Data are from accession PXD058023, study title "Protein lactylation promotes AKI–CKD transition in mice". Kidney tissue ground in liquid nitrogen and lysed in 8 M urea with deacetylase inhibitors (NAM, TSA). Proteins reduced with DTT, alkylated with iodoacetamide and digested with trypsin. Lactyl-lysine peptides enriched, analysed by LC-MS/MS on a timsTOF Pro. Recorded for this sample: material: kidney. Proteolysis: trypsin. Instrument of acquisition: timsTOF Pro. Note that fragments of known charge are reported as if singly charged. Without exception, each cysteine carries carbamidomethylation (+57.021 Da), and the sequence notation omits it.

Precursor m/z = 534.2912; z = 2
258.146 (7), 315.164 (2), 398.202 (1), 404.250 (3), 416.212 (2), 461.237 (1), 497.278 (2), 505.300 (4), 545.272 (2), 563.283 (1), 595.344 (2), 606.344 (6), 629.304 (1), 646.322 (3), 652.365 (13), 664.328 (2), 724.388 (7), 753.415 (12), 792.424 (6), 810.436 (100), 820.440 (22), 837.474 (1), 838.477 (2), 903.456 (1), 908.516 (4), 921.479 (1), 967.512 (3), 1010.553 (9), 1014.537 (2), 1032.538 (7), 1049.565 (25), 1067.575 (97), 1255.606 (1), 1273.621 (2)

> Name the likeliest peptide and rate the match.
GK[+72.0211]GTFTSGLK, high

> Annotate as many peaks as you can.
404.250 (y4), 505.300 (y5), 652.365 (y6), 753.415 (y7), 810.436 (y8), 1010.553 (y9), 258.146 (b2), 315.164 (b3), 416.212 (b4), 563.283 (b5), 664.328 (b6), 921.479 (b9), 461.237 (b9++), 792.424 (y8-H2O), 398.202 (b4-H2O), 545.272 (b5-H2O), 646.322 (b6-H2O), 903.456 (b9-H2O), 1067.575 (prec)